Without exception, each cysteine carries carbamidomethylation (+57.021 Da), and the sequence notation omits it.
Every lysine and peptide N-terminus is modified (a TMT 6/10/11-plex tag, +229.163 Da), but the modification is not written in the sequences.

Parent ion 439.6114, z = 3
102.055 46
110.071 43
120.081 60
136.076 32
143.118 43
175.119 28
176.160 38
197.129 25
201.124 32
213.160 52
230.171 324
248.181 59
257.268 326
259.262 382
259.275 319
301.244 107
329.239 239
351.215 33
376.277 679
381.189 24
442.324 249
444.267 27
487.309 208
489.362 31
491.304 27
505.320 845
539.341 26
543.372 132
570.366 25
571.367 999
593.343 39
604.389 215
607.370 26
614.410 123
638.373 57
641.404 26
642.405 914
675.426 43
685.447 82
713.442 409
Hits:
1. VLEAAVEK [0.99]
Formula: C54[13C]8H107N11[15N]2O17; Theoretical neutral mass: 1315.8117 Da; Matched intensity: 76%; Bonds covered: 7 of 7; Protein match: Isocitrate dehydrogenase [NADP] (icd, P39126); Neutral mass: 1315.812 Da; Residues the ladder does not order: none
Ion assignments: [(102.055, "immonium E"), (230.171, "tag ion"), (301.244, "a1+"), (329.239, "b1+"), (376.277, "y1+"), (442.324, "b2+"), (487.309, "y2-H2O+"), (505.320, "y2+"), (543.372, "a3+"), (571.367, "b3+"), (604.389, "y3+"), (614.410, "a4+"), (642.405, "b4+"), (675.426, "y4+"), (685.447, "a5+"), (713.442, "b5+")]

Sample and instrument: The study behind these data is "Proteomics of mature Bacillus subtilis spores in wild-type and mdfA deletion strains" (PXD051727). organism=Bacillus subtilis PY79. Proteolysis was carried out with trypsin. Measured on Orbitrap Fusion.